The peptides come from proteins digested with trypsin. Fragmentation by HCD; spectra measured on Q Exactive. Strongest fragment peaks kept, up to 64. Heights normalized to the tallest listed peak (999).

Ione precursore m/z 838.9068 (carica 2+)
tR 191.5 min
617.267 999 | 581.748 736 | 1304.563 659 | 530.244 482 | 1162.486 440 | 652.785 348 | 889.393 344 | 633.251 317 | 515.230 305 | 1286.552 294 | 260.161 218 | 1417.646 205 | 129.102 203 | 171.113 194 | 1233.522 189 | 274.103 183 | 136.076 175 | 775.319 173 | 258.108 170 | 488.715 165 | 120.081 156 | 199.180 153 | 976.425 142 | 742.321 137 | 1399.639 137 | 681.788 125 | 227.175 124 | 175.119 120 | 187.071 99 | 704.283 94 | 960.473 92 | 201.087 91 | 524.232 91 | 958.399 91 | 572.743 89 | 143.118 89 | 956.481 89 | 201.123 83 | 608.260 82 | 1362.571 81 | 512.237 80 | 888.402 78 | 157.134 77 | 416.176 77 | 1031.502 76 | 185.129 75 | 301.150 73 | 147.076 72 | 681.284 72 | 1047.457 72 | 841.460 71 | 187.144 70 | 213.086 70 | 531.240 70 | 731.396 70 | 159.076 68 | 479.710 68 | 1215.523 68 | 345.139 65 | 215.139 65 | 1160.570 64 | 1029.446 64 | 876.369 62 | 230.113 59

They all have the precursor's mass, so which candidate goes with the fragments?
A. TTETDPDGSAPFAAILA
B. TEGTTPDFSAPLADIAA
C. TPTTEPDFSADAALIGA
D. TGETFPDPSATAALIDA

It is C, TPTTEPDFSADAALIGA. Counting the matched b and y ions gives 0 for A, 0 for B, 11 for C and 1 for D.

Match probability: 0.95
Fragment annotation:
120.081 imm. F
147.076 y2
171.113 a2
258.108 internal-ADA
260.161 y3
274.103 internal-SAD
345.139 internal-SADA
512.237 b5-H2O
530.244 b5
633.251 internal-PDFSAD
742.321 b7
889.393 b8
976.425 b9
1029.446 b10-H2O
1047.457 b10
1162.486 b11
1215.523 b12-H2O
1233.522 b12
1286.552 b13-H2O
1304.563 b13
1399.639 b14-H2O
1417.646 b14